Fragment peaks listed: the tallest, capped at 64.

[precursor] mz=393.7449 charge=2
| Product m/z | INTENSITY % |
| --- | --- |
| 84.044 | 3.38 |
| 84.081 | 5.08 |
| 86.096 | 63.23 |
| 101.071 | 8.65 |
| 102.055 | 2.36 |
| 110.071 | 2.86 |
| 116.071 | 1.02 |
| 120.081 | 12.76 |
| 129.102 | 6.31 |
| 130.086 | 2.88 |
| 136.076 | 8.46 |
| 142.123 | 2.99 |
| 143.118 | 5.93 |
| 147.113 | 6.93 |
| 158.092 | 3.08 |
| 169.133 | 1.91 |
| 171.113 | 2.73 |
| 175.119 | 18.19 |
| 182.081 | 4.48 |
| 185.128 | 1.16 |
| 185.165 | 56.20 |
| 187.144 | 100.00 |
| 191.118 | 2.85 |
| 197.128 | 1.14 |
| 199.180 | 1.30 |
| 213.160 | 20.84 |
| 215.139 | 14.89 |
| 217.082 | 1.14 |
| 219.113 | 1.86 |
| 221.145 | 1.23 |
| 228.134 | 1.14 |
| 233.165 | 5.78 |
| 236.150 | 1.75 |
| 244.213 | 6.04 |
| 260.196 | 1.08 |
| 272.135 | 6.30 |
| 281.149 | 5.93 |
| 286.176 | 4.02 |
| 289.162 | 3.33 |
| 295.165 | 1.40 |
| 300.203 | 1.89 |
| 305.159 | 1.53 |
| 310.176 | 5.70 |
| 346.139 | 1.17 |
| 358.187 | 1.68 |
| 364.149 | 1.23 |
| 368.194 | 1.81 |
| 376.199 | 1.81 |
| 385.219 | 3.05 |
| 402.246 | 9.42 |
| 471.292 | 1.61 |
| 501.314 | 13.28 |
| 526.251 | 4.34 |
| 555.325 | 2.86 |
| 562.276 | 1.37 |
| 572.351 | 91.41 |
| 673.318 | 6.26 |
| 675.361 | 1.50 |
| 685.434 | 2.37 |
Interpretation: TIAVINR
Reliability: secure, 99%
Mods: none | Molecular formula: C34H63N11O10 | Intensity explained: 76% | Order not shown by the fragments: none
Peak labels:
175.119,y1
289.162,y2
402.246,y3
501.314,y4
572.351,y5
685.434,y6
215.139,b2
286.176,b3
158.092,y1-NH3
272.135,y2-NH3
385.219,y3-NH3
555.325,y5-NH3
197.128,b2-H2O
187.144,a2
143.118,internal AV-CO
171.113,internal AV
185.128,internal IA
185.165,internal VI-CO
213.160,internal VI
228.134,internal IN
86.096,imm(L/I)

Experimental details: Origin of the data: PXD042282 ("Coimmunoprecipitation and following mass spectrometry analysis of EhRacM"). Sample species: Entamoeba histolytica HM-1:IMSS. Experimental condition: strain: HM-1:IMSS; material: trophozoites; genotype: empty vector (pEhEx-HA mock); treatment: DSP crosslinking; medium: BIS medium; extract: anti-HA co-immunoprecipitation eluate. Digestion was done with trypsin. Source instrument: Orbitrap Fusion Lumos.